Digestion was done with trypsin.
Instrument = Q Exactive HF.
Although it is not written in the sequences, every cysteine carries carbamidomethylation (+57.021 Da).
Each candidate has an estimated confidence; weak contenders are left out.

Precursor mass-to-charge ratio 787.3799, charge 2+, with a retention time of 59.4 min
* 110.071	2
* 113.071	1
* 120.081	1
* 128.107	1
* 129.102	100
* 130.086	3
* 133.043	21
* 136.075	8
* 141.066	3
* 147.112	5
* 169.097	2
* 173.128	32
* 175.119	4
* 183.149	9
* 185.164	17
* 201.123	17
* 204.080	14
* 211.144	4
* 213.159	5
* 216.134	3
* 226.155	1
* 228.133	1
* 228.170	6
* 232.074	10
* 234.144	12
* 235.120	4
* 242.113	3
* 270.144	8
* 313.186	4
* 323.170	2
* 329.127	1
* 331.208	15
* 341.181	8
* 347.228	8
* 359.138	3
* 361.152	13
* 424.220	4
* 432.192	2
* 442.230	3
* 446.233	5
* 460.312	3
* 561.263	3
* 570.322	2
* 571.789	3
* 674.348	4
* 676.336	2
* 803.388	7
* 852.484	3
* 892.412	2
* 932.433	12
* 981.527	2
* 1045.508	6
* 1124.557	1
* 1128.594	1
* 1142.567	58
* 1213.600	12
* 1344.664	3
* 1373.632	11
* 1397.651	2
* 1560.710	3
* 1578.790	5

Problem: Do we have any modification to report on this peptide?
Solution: No, none to report.

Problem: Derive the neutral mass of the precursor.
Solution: It is 1572.745 Da, since (m/z − 1.00728) × 2 gives that value.

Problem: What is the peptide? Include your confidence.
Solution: TVCAPIEEIDDGVR
Reliability: 0.99

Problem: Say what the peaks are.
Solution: y1 (175.119); y3 (331.208); y4 (446.233); y5 (561.263); y6 (674.348); y7 (803.388); y8 (932.433); y9 (1045.508); y10 (1142.567); y10²⁺ (571.789); y11 (1213.600); y12 (1373.632); b2 (201.123); b3 (361.152); b4 (432.192); y10-H2O (1124.557); a2 (173.128); int(AP) (169.097); int(PI-CO) (183.149); int(CA-CO) (204.080); int(PI) (211.144); int(CA) (232.074); int(CAP) (329.127); Imm-C(cam) (133.043)

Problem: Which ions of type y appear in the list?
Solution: y1, y3, y4, y5, y6, y7, y8, y9, y10, y11 and y12.

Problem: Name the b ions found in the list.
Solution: b2, b3 and b4.

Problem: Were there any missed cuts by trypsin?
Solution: No site was missed.